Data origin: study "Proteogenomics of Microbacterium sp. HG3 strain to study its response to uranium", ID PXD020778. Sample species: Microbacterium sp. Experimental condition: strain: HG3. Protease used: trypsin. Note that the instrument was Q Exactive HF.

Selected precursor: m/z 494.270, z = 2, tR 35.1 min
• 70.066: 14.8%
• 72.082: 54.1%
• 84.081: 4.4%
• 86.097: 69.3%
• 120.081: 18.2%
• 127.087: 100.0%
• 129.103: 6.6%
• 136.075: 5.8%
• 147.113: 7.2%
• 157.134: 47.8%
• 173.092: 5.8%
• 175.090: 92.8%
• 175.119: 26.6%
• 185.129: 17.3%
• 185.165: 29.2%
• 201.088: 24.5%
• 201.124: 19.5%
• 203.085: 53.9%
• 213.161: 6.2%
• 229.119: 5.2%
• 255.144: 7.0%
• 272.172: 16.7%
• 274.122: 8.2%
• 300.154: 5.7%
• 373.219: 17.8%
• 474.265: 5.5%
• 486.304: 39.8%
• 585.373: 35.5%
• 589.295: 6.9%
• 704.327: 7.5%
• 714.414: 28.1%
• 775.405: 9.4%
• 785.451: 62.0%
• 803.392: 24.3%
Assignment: AMAEVLTPR
P(correct): 0.99
Other possibilities: none in contention
Modified residues: none | Elemental formula: C42H74N12O13S | Calculated mass: 986.5219 Da | Bonds covered: 7 of 8 | Precursor neutral mass: 986.525 Da
Fragment ions: imm. P at 70.07, imm. V at 72.08, imm. L/I at 86.10, internal-AE-CO at 173.09, a2 at 175.09, y1 at 175.12, internal-VL-CO at 185.17, internal-AE at 201.09, internal-EV-CO at 201.12, b2 at 203.09, internal-VL at 213.16, internal-EV at 229.12, y2-NH3 at 255.14, y2 at 272.17, b3 at 274.12, internal-AEV at 300.15, y3 at 373.22, y4 at 486.30, y5 at 585.37, y6 at 714.41, y7 at 785.45